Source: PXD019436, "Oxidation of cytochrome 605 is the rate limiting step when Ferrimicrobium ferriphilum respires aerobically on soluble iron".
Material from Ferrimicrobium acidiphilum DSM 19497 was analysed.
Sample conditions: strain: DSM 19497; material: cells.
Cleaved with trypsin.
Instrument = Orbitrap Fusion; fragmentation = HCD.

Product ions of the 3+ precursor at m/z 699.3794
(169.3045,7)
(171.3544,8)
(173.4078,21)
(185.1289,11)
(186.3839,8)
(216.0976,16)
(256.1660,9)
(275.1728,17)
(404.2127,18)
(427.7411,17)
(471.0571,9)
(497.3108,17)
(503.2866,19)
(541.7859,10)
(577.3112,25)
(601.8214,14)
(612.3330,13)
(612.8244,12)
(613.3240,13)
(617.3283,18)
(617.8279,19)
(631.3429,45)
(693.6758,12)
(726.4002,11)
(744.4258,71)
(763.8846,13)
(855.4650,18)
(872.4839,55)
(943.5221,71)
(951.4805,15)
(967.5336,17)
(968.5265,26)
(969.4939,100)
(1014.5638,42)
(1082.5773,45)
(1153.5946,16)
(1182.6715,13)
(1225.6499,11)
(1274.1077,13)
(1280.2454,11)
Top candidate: LAAAGLDLEDLAAQLQVEGAK
Confidence: 0.99
Chemical formula: C91H154N24O32 | Theoretical neutral mass: 2095.1161 Da | Bonds covered: 13 of 20 | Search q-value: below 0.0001 | Neutral mass: 2095.116 Da
Peak labels: 275.1728 is y3 | 404.2127 is y4 | 503.2866 is y5 | 631.3429 is y6 | 744.4258 is y7 | 872.4839 is y8 | 943.5221 is y9 | 1014.5638 is y10 | 185.1289 is b2 | 256.1660 is b3 | 497.3108 is b6 | 612.3330 is b7 | 969.4939 is b10 | 1082.5773 is b11 | 1153.5946 is b12 | 613.3240 is y6-H2O | 855.4650 is y8-NH3 | 427.7411 is y8-H2O++ | 1225.6499 is y12-NH3 | 612.8244 is y12-H2O++ | 951.4805 is b10-H2O